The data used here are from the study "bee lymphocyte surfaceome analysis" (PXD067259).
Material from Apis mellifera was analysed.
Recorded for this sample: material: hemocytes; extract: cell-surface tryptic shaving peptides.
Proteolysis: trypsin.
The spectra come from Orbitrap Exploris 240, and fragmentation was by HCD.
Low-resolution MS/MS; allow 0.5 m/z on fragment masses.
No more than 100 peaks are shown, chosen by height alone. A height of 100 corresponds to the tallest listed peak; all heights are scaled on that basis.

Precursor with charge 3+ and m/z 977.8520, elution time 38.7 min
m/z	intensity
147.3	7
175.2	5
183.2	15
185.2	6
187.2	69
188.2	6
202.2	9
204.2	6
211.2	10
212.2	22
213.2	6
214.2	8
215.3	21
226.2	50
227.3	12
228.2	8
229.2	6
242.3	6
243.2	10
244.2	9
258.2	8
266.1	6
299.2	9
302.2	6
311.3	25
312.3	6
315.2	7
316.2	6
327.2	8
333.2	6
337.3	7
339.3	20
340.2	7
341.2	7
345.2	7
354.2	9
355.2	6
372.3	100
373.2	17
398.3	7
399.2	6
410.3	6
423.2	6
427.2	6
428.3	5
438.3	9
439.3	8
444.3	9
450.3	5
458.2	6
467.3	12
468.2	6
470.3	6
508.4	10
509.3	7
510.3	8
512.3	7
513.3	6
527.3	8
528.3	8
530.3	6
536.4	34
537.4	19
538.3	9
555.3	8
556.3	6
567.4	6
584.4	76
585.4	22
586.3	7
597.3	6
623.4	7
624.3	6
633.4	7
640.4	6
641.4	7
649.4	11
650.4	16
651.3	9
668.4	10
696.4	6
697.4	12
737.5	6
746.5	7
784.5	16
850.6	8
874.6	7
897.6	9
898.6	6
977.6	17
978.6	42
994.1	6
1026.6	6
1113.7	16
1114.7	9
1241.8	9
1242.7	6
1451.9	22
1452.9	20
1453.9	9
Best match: TISNNQTSVPKPNVPIQSEISIPDPQK
Confidence: 99%
Mods: none; Theoretical neutral mass: 2930.5349 Da; Explained intensity: 42%; Bonds covered: 14 of 26; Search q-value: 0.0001; From protein: Partner of Y14 and mago (410103, A0A7M7G907); Residues the ladder does not order: T1-I2, Q6-V9, P10-V14, P15-I16, P23-D24, P25-Q26
Explained peaks: 147.3 [y1]; 372.3 [y3]; 584.4 [y5]; 697.4 [y6]; 784.5 [y7]; 897.6 [y8]; 1026.6 [y9]; 1113.7 [y10]; 1241.8 [y11]; 1451.9 [y13]; 994.1 [y18++]; 215.3 [b2]; 302.2 [b3]; 530.3 [b5]; 258.2 [y2-NH3]; 354.2 [y3-H2O]; 470.3 [y4-NH3]; 567.4 [y5-NH3]; 398.3 [b4-H2O]; 512.3 [b5-H2O]; 640.4 [b6-H2O]; 641.4 [b6-NH3]; 187.2 [a2]; 373.2 [y3 M+1]; 585.4 [y5 M+1]; 898.6 [y8 M+1]; 1114.7 [y10 M+1]; 1242.7 [y11 M+1]; 1452.9 [y13 M+1]